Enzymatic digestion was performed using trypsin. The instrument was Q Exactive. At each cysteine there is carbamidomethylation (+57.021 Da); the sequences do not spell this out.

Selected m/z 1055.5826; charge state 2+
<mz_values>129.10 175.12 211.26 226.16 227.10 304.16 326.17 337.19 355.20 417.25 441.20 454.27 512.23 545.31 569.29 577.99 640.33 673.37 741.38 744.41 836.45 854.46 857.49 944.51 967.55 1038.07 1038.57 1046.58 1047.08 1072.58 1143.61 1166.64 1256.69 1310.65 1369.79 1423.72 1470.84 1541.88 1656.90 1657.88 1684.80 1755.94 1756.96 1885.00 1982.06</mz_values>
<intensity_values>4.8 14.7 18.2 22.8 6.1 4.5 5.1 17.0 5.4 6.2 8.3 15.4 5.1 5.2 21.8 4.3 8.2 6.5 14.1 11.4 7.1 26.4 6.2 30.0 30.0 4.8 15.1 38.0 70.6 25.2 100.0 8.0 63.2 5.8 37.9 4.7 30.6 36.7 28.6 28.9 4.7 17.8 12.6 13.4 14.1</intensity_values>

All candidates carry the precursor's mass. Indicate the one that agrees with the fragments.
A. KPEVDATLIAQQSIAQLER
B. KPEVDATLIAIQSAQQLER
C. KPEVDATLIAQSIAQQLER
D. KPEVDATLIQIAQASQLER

C
Series b and y, matched ions: 25 for A, 25 for B, 28 for C and 21 for D.

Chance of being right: 99%
What each peak is:
1143.61  y10
1047.08  p-NH3++
1256.69  y11
1046.58  p-H2O++
1369.79  y12
1541.88  y14
1470.84  y13
944.51  y8
967.55  b9
1656.90  y15
854.46  b8
1072.58  y9
226.16  b2
569.29  b5
1755.94  y16
337.19  b3-H2O
454.27  b4
1038.57  b10
175.12  y1
741.38  b7
1982.06  y18
1885.00  y17
744.41  y6
441.20  int(PEVD)
640.33  b6
1166.64  b11
836.45  b8-H2O
673.37  y5
417.25  y3
857.49  y7
227.10  int(PE)
355.20  b3
545.31  y4
326.17  int(PEV)
512.23  int(PEVDA)
304.16  y2